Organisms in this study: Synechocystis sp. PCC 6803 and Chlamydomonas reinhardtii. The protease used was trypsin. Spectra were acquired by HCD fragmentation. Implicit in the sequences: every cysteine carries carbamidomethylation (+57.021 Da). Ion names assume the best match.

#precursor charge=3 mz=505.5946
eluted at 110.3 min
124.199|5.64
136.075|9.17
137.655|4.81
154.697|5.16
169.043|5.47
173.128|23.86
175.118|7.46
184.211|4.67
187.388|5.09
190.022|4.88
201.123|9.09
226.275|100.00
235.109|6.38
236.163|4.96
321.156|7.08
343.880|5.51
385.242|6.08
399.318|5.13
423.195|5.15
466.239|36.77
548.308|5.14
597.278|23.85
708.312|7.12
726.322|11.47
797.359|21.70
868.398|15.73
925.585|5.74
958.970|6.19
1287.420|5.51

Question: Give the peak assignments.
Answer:
y1 +R 175.118
y4 +GAY 466.239
y5 +M 597.278
y6 +E 726.322
y7 +A 797.359
y8 +A 868.398
b2 +SL 201.123
b4 +IA 385.242
b5 +Y 548.308
y2-NH3 321.156
y6-H2O 708.312
a2 173.128
int. AY 235.109
immonium Y 136.075

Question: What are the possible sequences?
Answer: SLIAYVAAEMGAYR, confident

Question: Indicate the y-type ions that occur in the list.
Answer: y1, y4, y5, y6, y7 and y8.

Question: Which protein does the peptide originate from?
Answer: isoleucine--tRNA ligase (CHLRE_16g651750v5, A8J9F3, Chlamydomonas reinhardtii), residues 726 to 739.

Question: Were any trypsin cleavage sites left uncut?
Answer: None.

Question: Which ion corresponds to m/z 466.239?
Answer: m/z 466.239 is assigned as y4, that is, the last 4 residues (GAYR), charge 1+.